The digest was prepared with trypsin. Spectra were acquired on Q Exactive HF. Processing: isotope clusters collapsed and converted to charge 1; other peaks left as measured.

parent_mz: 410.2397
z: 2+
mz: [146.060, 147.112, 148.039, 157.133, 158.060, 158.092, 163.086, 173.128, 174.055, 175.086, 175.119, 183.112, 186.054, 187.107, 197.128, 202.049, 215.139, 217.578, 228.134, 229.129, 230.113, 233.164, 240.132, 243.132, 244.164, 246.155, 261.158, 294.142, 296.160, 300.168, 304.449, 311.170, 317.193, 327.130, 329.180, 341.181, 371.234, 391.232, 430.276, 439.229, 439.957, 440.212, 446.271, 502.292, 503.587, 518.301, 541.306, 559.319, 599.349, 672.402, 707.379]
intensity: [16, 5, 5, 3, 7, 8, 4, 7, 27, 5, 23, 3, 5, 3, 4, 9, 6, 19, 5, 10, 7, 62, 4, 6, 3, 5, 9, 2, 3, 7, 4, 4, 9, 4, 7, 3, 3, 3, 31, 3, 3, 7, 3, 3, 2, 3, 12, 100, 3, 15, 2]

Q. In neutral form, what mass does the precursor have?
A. Neutral mass: 818.465 Da; formula: (m/z − 1.00728) × 2.

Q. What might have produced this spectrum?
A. FIEIAAR 0.99

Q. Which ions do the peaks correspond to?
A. 175.119 = y1 | 246.155 = y2 | 317.193 = y3 | 430.276 = y4 | 559.319 = y5 | 672.402 = y6 | 261.158 = b2 | 158.092 = y1-NH3 | 229.129 = y2-NH3 | 300.168 = y3-NH3 | 541.306 = y5-H2O | 233.164 = a2 | 215.139 = internal IE-CO | 243.132 = internal IE